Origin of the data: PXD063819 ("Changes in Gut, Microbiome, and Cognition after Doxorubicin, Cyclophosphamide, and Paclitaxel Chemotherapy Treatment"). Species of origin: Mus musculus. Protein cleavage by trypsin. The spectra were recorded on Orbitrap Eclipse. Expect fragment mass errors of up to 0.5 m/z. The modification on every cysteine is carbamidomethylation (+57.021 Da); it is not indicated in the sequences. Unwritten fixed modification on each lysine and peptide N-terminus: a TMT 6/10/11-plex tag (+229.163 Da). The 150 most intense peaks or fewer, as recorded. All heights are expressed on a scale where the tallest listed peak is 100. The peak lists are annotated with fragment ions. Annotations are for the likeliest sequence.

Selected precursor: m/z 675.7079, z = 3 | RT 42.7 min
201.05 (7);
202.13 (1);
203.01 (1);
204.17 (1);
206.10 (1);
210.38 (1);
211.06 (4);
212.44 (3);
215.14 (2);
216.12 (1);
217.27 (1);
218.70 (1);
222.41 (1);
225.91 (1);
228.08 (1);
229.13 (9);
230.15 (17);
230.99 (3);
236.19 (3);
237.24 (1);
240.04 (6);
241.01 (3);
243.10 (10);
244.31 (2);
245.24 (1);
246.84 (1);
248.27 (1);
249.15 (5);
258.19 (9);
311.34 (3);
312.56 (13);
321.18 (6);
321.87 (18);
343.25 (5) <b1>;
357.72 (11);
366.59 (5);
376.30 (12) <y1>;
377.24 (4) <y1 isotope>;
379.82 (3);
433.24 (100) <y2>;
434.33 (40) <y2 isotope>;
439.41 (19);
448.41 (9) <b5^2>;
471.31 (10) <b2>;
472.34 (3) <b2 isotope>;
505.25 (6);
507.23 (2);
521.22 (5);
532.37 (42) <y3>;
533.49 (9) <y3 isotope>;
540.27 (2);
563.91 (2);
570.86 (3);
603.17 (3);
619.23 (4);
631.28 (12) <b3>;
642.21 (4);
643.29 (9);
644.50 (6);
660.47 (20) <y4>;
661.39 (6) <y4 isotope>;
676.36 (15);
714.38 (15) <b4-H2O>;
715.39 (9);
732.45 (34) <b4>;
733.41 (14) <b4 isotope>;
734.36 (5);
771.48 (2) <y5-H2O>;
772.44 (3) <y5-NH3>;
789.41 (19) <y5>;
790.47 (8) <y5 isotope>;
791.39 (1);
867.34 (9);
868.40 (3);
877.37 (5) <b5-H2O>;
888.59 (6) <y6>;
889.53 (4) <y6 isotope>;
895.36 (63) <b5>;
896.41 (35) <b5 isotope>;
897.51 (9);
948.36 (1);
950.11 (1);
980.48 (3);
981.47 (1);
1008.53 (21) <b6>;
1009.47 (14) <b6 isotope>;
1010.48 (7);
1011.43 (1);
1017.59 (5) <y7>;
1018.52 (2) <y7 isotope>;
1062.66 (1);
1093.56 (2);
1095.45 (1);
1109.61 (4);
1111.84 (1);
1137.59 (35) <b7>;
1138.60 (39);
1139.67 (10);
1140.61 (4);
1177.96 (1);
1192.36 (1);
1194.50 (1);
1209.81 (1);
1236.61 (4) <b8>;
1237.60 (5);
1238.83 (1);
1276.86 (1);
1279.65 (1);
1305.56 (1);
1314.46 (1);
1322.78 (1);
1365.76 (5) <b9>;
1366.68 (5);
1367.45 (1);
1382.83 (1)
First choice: LQCTYIEVEQVGK (firm)
Modified residues: only the fixed ones | Elemental formula: C84[13C]8H151N19[15N]2O27S | Bond coverage: 12 of 12 | From protein: Secernin-2 (Scrn2, Q8VCA8) | Species: Mus musculus | Measured neutral mass: 2024.102 Da